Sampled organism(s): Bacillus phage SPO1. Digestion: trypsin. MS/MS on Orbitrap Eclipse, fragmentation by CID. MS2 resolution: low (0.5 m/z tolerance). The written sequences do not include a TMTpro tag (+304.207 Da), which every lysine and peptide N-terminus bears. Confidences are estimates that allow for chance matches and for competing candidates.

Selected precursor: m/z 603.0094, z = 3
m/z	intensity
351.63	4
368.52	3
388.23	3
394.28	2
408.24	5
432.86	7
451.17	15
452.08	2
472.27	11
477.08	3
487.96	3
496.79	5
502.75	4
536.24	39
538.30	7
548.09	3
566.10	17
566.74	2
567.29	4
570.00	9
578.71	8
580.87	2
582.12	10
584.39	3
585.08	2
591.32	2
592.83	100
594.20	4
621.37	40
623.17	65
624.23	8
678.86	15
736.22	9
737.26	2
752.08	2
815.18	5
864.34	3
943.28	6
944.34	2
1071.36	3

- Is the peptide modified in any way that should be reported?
  None to report.

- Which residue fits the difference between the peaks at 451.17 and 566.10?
  Here the gap is 114.93, a match for aspartate (D) with its residue mass of 115.03.

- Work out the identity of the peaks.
  451.17 is y1, 566.10 is y2, 623.17 is y3, 736.22 is y4, 368.52 is y4++, 864.34 is y5, 496.79 is y6++, 477.08 is b2, 815.18 is b5, 408.24 is b5++, 943.28 is b6, 472.27 is b6++, 1071.36 is b7, 536.24 is b7++, 592.83 is b8++, 621.37 is b9++, 678.86 is b10++, 548.09 is y2-H2O, 452.08 is y1 13C, 624.23 is y3 13C, 737.26 is y4 13C, 944.34 is b6 13C

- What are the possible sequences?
  GDQPLQQIGDK
Match confidence: 99%

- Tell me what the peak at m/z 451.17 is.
  m/z 451.17 is identified as y1, representing the last residue (K), charge 1+.